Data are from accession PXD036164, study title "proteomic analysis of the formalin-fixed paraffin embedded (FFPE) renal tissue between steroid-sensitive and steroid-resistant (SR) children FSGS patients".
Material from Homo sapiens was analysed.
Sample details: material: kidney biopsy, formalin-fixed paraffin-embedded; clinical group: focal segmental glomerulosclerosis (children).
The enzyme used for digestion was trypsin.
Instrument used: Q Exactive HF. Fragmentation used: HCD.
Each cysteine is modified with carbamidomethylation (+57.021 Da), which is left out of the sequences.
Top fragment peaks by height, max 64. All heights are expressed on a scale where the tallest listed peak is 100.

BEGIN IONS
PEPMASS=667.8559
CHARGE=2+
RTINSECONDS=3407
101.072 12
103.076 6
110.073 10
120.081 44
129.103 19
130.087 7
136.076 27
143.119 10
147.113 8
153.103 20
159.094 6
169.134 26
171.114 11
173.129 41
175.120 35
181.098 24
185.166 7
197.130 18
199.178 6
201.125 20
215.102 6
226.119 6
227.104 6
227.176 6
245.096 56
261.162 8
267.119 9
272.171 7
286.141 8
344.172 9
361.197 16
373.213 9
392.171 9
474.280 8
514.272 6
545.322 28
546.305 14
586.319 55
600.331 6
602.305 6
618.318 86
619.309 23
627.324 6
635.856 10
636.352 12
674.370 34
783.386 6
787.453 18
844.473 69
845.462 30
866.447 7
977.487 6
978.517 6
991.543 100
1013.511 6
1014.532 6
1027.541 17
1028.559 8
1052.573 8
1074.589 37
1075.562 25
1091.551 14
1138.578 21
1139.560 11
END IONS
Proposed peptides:
- VPM(ox)FGLEAIWR: 0.99
PTMs: oxidation on M3; Chemical formula: C63H95N15O15S; Monoisotopic mass: 1333.6853 Da; Error: +9.0 ppm; Bonds covered: 10 of 10; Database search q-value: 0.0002; From protein: Sarcosine dehydrogenase, mitochondrial (SARDH, Q9UL12); Position in protein: 834-844; Protein's organism: Homo sapiens; Precursor neutral mass: 1333.697 Da
What each peak is: {"imm(F)": 120.081, "internal GL-CO": 143.119, "imm(W)": 159.094, "a2+": 169.134, "internal GL": 171.114, "y1+": 175.120, "b2+": 197.130, "internal PM(ox)": 245.096, "y2-NH3+": 344.172, "y2+": 361.197, "y3+": 474.280, "y4+": 545.322, "y10-CH4SO++": 586.319, "y10++": 618.318, "parent-CH4SO++": 635.856, "parent-CH4SO++ 13C": 636.352, "y5+": 674.370, "y6+": 787.453, "y7+": 844.473, "y8+": 991.543, "y9+": 1138.578}